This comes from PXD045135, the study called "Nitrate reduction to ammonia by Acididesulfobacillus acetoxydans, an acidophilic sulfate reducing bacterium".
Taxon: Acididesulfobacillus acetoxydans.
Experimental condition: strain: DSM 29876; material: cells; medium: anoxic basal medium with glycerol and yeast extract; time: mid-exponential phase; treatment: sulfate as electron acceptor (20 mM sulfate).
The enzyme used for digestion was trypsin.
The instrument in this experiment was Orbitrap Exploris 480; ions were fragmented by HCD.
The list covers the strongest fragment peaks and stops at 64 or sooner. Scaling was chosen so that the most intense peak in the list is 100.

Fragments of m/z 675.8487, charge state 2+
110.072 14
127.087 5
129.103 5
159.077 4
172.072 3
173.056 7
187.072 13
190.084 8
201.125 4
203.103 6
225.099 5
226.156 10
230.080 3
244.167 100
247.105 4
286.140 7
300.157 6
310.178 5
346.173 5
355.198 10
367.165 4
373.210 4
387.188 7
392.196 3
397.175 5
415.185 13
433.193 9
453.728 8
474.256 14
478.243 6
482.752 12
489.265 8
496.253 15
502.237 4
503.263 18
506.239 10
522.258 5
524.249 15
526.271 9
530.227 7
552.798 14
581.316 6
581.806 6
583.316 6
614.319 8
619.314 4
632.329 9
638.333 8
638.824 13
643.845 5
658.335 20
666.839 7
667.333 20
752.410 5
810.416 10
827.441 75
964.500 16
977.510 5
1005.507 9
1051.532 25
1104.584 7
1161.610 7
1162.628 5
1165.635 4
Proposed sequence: GEISHPREVVGNG - 0.99
PTMs: none; Elemental formula: C56H91N19O20; Monoisotopic mass: 1349.6688 Da; Mass error: +10.4 ppm; Matched intensity: 55%; Backbone bonds with an ion: 9 of 12; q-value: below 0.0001; Source protein: 3-isopropylmalate dehydratase large subunit (leuC, A0A8S0XXE3); Protein positions: 412-424
Labelled peaks:
827.441,y_8
1051.532,y_10
667.333,prec-NH3^2
503.263,b_9^2
964.500,y_9
496.253,a_5
524.249,b_5
110.072,Imm-H
552.798,b_10^2
638.824,y_12-NH3^2
187.072,b_2
482.752,y_9^2
506.239,b_5-H2O
810.416,y_8-NH3
1005.507,b_9
526.271,y_10^2
638.333,b_12^2
190.084,y_2
453.728,b_8^2
1104.584,b_10
173.056,y_2-NH3
387.188,b_4
1161.610,b_11
666.839,prec-H2O^2
300.157,b_3
225.099,internal SH
346.173,y_4
247.105,y_3
159.077,a_2
201.125,internal IS
172.072,y_2-H2O
230.080,y_3-NH3